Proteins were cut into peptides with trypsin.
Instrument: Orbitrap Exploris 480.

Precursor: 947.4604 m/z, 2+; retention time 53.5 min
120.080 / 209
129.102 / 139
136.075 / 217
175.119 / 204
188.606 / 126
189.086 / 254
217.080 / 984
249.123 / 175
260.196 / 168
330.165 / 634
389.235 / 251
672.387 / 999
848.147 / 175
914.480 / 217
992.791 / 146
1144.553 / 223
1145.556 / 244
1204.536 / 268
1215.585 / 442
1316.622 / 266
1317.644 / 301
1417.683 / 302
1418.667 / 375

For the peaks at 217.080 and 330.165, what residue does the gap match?
They sit 113.085 apart, and that matches leucine or isoleucine (L/I) (residue mass 113.084).

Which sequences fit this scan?
SEIFTTADDNQPSVEIK (99%)

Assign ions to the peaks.
120.080 -> F immonium; 129.102 -> y1-H2O; 189.086 -> a2; 217.080 -> b2; 249.123 -> internal-FT; 260.196 -> y2; 330.165 -> b3; 389.235 -> y3; 672.387 -> y6; 914.480 -> y8; 1144.553 -> y10; 1145.556 -> y10 M+1; 1215.585 -> y11; 1316.622 -> y12; 1417.683 -> y13

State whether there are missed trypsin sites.
The peptide contains none.

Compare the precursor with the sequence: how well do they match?
The expected m/z is 947.4575, making the error +3.1 ppm.